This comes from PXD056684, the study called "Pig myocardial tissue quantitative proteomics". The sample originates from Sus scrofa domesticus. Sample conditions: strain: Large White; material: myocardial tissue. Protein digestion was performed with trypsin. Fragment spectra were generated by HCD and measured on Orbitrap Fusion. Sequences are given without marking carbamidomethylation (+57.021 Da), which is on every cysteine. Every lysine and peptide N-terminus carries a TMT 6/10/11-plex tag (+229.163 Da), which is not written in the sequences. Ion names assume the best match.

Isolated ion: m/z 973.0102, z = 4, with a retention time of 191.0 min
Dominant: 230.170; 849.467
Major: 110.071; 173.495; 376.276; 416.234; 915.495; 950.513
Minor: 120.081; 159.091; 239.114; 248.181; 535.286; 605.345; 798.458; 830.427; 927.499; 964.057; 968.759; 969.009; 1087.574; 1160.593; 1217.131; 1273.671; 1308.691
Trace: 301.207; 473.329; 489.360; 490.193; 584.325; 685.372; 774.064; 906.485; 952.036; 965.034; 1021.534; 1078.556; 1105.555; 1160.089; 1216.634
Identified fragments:
- y1 +K, 376.276
- y3 +ND, 605.345
- y5 +PF, 849.467
- y6 +T, 950.513
- y7 +H, 1087.574
- b1 +A, 301.207
- b2 +D, 416.234
- b4 +PA, 584.325
- b5 +T, 685.372
- b6 +I, 798.458
- b7 +E, 927.499
- b13^2, 915.495
- b15^2 +PD, 1021.534
- b16^2 +N, 1078.556
- b17^2 +Y, 1160.089
- b18^2 +L, 1216.634
- b20^2 +LA, 1308.691
- y7-H2O^2, 535.286
- b13-H2O^2, 906.485
- prec-NH3^4, 968.759
- int HT, 239.114
- int PDNY, 490.193
- imm. H, 110.071
- imm. F, 120.081
- imm. W, 159.091
- tag ion, 230.170
- prec-NH3^4 iso1, 969.009
- b17^2 iso1, 1160.593
- b18^2 iso1, 1217.131
Possible peptides:
  ADPATIEGCSQLKPDNYLLAWHTPFNDK: near certain, 99%
Mods: only the fixed ones
Chemical formula: C167[13C]12H273N40[15N]3O51S
Calculated monoisotopic mass: 3888.0125 Da
Share of listed intensity explained: 79%
Backbone bonds with an ion: 17 of 27
Protein: Inactive ADP-ribosyltransferase ARH2 (ADPRHL1, A0A4X1U197)
Residues: 99-126
Precursor neutral mass: 3888.012 Da